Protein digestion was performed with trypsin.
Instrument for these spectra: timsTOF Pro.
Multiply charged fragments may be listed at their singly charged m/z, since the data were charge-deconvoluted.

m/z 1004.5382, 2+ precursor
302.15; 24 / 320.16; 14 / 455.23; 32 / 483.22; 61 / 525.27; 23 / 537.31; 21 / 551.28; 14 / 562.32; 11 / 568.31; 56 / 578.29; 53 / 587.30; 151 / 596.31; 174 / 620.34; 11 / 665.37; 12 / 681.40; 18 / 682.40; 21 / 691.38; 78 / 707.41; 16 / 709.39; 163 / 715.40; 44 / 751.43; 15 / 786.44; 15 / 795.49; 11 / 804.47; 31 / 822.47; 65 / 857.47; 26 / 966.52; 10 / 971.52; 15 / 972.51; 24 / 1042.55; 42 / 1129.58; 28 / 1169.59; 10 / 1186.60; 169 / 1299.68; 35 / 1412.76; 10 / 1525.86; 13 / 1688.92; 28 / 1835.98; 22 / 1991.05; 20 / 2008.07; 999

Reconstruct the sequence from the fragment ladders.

Neutral precursor mass: 2007.062 Da, from m/z 1004.5382 at charge 2+.

The y series goes from the C-terminus, and its starting value is water plus a proton (19.018):
y 587.30: +568.28 = an unread stretch
y 715.40: +128.10 = K
y 786.44: +71.04 = A
y 857.47: +71.03 = A
y 971.52: +114.05 = N
y 1042.55: +71.03 = A
y 1129.58: +87.03 = S
y 1186.60: +57.02 = G
y 1299.68: +113.08 = L/I
y 1412.76: +113.08 = L/I
y 1525.86: +113.10 = L/I
y 1688.92: +163.06 = Y
y 1835.98: +147.06 = F
Last y ion to whole peptide (MH+): 172.09 = a gap, perhaps A + T

b ladder (N-terminus first), start = proton (1.007):
b 320.16: +319.15 = a gap, perhaps R + Y
b 483.22: +163.06 = Y
b 596.31: +113.09 = L/I
b 709.39: +113.08 = L/I
b 822.47: +113.08 = L/I
b 966.52: +144.05 = a gap, perhaps G + S

Combined: [172.09]FYLLLGSANAAK[568.28]. These steps give only the mass of each gap. I and L are not distinguished.

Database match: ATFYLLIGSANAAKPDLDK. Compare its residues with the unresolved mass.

172.09: AT, 172.085 by calculation
568.28: PDLDK, 568.286 by calculation
Peptide mass: 2007.068 Da (calculated).

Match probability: 0.99
Interpreted peaks:
y(5): 587.30
y(6): 715.40
y(7): 786.44
y(8): 857.47
y(9): 971.52
y(10): 1042.55
y(11): 1129.58
y(12): 1186.60
y(13): 1299.68
y(14): 1412.76
y(15): 1525.86
y(16): 1688.92
y(17): 1835.98
b(3): 320.16
b(4): 483.22
b(5): 596.31
b(6): 709.39
b(7): 822.47
b(9): 966.52
y(12)-NH3: 1169.59
b(3)-H2O: 302.15
b(5)-H2O: 578.29
b(6)-H2O: 691.38
b(7)-H2O: 804.47
a(4): 455.23
a(5): 568.31
a(6): 681.40
prec: 2008.07
int(TFYL): 525.27
int(FYLL): 537.31